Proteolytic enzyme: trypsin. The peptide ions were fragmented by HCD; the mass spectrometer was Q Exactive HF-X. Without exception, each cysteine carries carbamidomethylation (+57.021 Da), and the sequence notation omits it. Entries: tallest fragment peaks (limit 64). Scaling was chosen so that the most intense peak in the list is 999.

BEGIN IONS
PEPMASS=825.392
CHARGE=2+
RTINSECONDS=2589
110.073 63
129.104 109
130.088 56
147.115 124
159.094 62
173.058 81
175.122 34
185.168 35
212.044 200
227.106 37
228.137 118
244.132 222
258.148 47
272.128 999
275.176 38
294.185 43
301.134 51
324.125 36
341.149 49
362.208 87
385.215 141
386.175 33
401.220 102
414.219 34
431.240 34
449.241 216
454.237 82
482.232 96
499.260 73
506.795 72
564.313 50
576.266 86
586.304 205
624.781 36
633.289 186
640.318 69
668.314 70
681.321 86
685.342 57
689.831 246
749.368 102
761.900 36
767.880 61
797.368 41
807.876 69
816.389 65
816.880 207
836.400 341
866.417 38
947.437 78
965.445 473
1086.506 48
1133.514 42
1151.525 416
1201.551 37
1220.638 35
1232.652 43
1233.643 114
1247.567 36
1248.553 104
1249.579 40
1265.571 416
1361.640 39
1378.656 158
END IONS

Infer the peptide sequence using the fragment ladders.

Neutral precursor mass: 1648.769 Da, from m/z 825.392 at charge 2+.

y ions: C-terminus first, starting mass water plus a proton (19.018):
y1 147.115: +128.097 = K
y2 275.176: +128.061 = Q
y3 362.208: +87.032 = S
y4 449.241: +87.033 = S
y5 586.304: +137.063 = H
y6 749.368: +163.064 = Y
y7 836.400: +87.032 = S
y8 965.445: +129.045 = E
y9 1151.525: +186.080 = W
y10 1265.571: +114.046 = N
y11 1378.656: +113.085 = L/I
Final y -> MH+: 271.12 = a gap consistent with D + R

Take a proton (1.007) as the start and read the b series from the N-terminus:
b2 173.058: +172.051 = a gap consistent with D + G
b3 272.128: +99.070 = V
b4 385.215: +113.087 = L/I
b5 499.260: +114.045 = N
b6 685.342: +186.082 = W
b? 1201.551: +516.209 = residues left unassigned

That gives [172.051]VLNWESYHSSQK; these steps do not settle the rest. L is written for L/I.

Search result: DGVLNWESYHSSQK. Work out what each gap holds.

The gap of 172.051 is DG, calculated 172.048.
Whole peptide: calculated 1648.748 Da, measured 1648.769.

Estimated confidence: confident
Fragment annotation: 272.128 [b3], 965.445 [y8], 1151.525 [y9], 1265.571 [y10], 836.400 [y7], 689.831 [y11++], 244.132 [a3], 449.241 [y4], 816.880 [parent-NH3++], 586.304 [y5], 633.289 [y10++], 1378.656 [y11], 385.215 [b4], 147.115 [y1], 228.137 [int. LN], 129.104 [y1-H2O], 1248.553 [y10-NH3], 749.368 [y6], 482.232 [b5-NH3], 362.208 [y3], 681.321 [y11-NH3++], 576.266 [y9++], 173.058 [b2], 947.437 [y8-H2O], 499.260 [b5], 668.314 [b6-NH3], 816.389 [parent-H2O++], 110.073 [imm H], 159.094 [imm W], 767.880 [y13++], 685.342 [b6], 130.088 [y1-NH3], 301.134 [int. NW], 258.148 [y2-NH3], 1133.514 [y9-H2O], 1361.640 [y11-NH3], 275.176 [y2], 1201.551 [b10], 1247.567 [y10-H2O], 624.781 [y10-NH3++], 414.219 [int. LNW]